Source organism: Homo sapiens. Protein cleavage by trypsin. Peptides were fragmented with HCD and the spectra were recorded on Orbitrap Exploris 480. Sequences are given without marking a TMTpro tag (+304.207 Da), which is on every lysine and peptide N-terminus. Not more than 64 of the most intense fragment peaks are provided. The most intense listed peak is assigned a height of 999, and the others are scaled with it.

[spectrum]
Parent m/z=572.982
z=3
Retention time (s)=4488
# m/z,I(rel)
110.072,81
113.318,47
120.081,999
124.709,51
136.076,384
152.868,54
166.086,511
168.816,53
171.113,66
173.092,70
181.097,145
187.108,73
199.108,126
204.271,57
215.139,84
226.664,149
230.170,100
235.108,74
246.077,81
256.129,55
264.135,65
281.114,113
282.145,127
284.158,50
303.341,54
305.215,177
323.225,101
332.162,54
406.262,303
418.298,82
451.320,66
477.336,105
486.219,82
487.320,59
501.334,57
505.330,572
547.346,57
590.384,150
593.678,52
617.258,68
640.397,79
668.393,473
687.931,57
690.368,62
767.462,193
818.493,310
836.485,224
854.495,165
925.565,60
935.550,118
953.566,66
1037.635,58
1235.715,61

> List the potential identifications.
#1 TVYVSVLPTTADF, probability 0.99

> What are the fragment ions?
y1 = 166.086, y2 = 281.114, b1 = 406.262, b2 = 505.330, b3 = 668.393, b4 = 767.462, b5 = 854.495, b6 = 953.566, b2-H2O = 487.320, b5-H2O = 836.485, b6-H2O = 935.550, a2 = 477.336, a3 = 640.397, a6 = 925.565, internal PT-CO = 171.113, internal TA = 173.092, internal PT-H2O = 181.097, internal VS = 187.108, internal PT = 199.108, internal PTTAD = 486.219, immonium F = 120.081, immonium Y = 136.076, cleaved tag = 305.215

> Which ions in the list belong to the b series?
b1, b2, b3, b4, b5 and b6.

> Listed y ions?
y1 and y2.